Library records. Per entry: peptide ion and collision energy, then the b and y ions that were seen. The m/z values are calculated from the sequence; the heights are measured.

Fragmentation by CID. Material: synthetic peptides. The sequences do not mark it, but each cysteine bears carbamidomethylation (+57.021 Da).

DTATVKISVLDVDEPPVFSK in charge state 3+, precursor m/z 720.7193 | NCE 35
234.145	6	y2
337.697	5	y6^2
381.213	30	y3
389.167	3	b4
458.261	1	b9^2
459.732	3	y8^2
488.235	4	b5
509.266	5	y9^2
514.803	5	b10^2
566.780	5	y10^2
572.316	25	b11^2
577.334	5	y5
616.330	2	b6
621.851	48	b12^2
623.322	8	y11^2
672.856	3	y12^2
674.387	100	y6
679.364	16	b13^2
729.414	6	b7
743.885	26	b14^2
792.412	3	b15^2
803.430	26	y7
816.446	7	b8
836.961	5	y15^2
886.496	4	y16^2
890.472	74	b17^2
915.515	12	b9
918.457	65	y8
937.019	3	y17^2
964.007	51	b18^2
972.538	7	y18^2
1007.523	11	b19^2
1017.525	6	y9
1028.599	13	b10
1132.552	7	y10
1143.626	21	b11
1242.694	4	b12
1357.721	2	b13
1486.764	4	b14

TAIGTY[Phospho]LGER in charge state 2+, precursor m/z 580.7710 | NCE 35
173.092	3	b2
286.176	11	b3
304.162	4	y2
343.198	3	b4
361.183	6	y3
438.187	2	y7^2
444.245	3	b5
474.267	9	y4
494.729	100	y8^2
530.247	3	y9^2
687.275	3	b6
717.297	12	y5
800.359	3	b7
818.344	12	y6
857.380	12	b8
875.366	68	y7
986.423	2	b9
988.450	9	y8

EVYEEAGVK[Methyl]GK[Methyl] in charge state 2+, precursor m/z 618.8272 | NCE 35
218.150	11	y2
229.118	6	b2
258.679	2	y5^2
294.197	2	y6^2
358.719	10	y7^2
360.261	12	y3
392.182	3	b3
423.240	9	y8^2
459.329	5	y4
504.772	100	y9^2
510.256	1	b9^2
516.350	34	y5
521.224	6	b4
554.306	31	y10^2
587.388	51	y6
650.267	4	b5
716.430	42	y7
721.304	3	b6
778.325	3	b7
845.473	34	y8
877.394	5	b8
1008.536	43	y9
1076.526	9	b10

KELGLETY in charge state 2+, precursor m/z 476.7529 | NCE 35
182.081	42	y1
258.145	3	b2
283.129	43	y2
371.229	23	b3
386.216	10	b7^2
412.171	46	y3
428.250	4	b4
525.255	2	y4
541.334	100	b5
582.277	12	y5
670.377	62	b6
695.361	11	y6
771.425	79	b7

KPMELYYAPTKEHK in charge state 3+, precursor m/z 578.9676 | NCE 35
226.155	2	b2
243.623	1	b4^2
284.172	6	y2
370.208	13	y6^2
405.727	6	y7^2
413.214	1	y3
463.228	19	b7^2
486.238	2	b4
487.259	3	y8^2
498.747	3	b8^2
541.309	2	y4
547.273	13	b9^2
568.790	9	y9^2
599.322	4	b5
625.332	2	y10^2
642.357	4	y5
661.844	2	b11^2
689.854	6	y11^2
726.366	25	b12^2
739.410	43	y6
755.374	10	y12^2
762.385	18	b6
794.895	89	b13^2
803.900	100	y13^2
810.447	7	y7
925.449	13	b7
973.510	4	y8
996.486	17	b8

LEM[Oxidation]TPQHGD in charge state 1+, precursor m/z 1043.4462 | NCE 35
328.125	11	y3
390.169	3	b3
456.184	2	y4
553.237	76	y5
654.284	20	y6
716.328	6	b6
801.320	45	y7
853.387	100	b7
910.409	33	b8
930.362	5	y8